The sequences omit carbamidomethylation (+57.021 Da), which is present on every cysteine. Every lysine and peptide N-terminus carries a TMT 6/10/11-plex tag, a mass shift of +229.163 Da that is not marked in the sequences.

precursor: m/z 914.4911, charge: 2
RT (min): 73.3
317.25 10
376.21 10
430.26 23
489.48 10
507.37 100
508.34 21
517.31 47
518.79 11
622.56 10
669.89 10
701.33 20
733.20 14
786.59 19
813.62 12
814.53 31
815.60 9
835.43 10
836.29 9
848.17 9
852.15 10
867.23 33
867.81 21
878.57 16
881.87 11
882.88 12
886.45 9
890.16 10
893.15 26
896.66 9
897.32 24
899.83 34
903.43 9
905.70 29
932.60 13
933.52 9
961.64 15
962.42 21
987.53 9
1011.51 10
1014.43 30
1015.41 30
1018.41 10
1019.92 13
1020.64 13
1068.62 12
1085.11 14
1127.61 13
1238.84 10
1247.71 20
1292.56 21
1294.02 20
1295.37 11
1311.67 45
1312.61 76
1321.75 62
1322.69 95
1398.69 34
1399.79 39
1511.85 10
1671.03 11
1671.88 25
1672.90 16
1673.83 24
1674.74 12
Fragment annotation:
ion	m/z
y1	376.21
y2	507.37
y6	867.23
y7	1014.43
y8	1127.61
y10	1311.67
y11	1398.69
y12	1511.85
b1	317.25
b2	430.26
b3	517.31
b5	701.33
b6	814.53
b7	961.64
b11	1321.75
parent-H2O^2	905.70
y2 iso1	508.34
b6 iso1	815.60
Peptide candidates:
1) SISPSIFGGMDMK	0.99
Modifications: only the fixed ones
Formula: C75[13C]8H136N16[15N]2O23S2
Theoretical neutral mass: 1826.9676 Da
Bond coverage: 8 of 12
From protein: DNA replication licensing factor MCM5 (Mcm5, P49718)
Position in protein: 338-350
Taxon: Mus musculus

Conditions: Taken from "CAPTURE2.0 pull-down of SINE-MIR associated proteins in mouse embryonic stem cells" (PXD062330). The sample was sourced from Mus musculus. Enzymatic digestion was performed using trypsin. MS2 spectra: CID, acquired on Orbitrap Eclipse. Fragment masses are of low resolution, good to about 0.5 m/z.